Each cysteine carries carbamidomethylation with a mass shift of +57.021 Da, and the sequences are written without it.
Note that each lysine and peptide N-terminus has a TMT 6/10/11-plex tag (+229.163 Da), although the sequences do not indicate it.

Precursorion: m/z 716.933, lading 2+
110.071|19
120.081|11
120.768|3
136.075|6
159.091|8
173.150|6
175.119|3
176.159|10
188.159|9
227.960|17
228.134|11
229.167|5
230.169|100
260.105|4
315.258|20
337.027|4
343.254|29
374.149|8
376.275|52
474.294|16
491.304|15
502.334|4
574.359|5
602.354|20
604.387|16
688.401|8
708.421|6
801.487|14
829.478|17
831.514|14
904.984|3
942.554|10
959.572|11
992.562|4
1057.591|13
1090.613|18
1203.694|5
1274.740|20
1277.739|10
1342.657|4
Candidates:
1) IMQNIIDK 99%
Modifications: only the fixed ones
Chemical formula: C58[13C]8H115N13[15N]2O17S
Explained intensity: 70%
From protein: Rho GTPase activating protein at 71E, isoform D (RhoGAP71E, B7Z058)
Precursor neutral mass: 1431.851 Da
Peak labels:
110.071|19 (unknown)
120.081|11 (unknown)
120.768|3 (unknown)
136.075|6 (unknown)
159.091|8 (unknown)
173.150|6 (unknown)
175.119|3 (unknown)
176.159|10 (unknown)
188.159|9 (unknown)
227.960|17 (unknown)
228.134|11 (int(NI))
229.167|5 (unknown)
230.169|100 (whole tag)
260.105|4 (int(MQ))
315.258|20 (a1)
337.027|4 (unknown)
343.254|29 (b1)
374.149|8 (int(MQN))
376.275|52 (y1)
474.294|16 (b2)
491.304|15 (y2)
502.334|4 (unknown)
574.359|5 (a3)
602.354|20 (b3)
604.387|16 (y3)
688.401|8 (unknown)
708.421|6 (precursor-NH3++)
801.487|14 (a5)
829.478|17 (b5)
831.514|14 (y5)
904.984|3 (unknown)
942.554|10 (unknown)
959.572|11 (y6)
992.562|4 (unknown)
1057.591|13 (b7)
1090.613|18 (y7)
1203.694|5 (unknown)
1274.740|20 (unknown)
1277.739|10 (unknown)
1342.657|4 (unknown)

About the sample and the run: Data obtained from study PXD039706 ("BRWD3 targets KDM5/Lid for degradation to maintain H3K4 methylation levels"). In terms of species, the sample is from Drosophila melanogaster. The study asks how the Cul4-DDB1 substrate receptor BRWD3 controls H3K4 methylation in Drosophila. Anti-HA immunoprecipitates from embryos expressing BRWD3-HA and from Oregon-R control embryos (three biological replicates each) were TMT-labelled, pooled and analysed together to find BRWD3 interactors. Recorded for this sample: material: embryos; time: 18-24 h after egg laying; extract: anti-HA immunoprecipitation; mixed conditions: BRWD3-HA IP and Oregon-R control IP, 3 replicates each. Digestion: trypsin. Data were collected with HCD fragmentation on Orbitrap Fusion.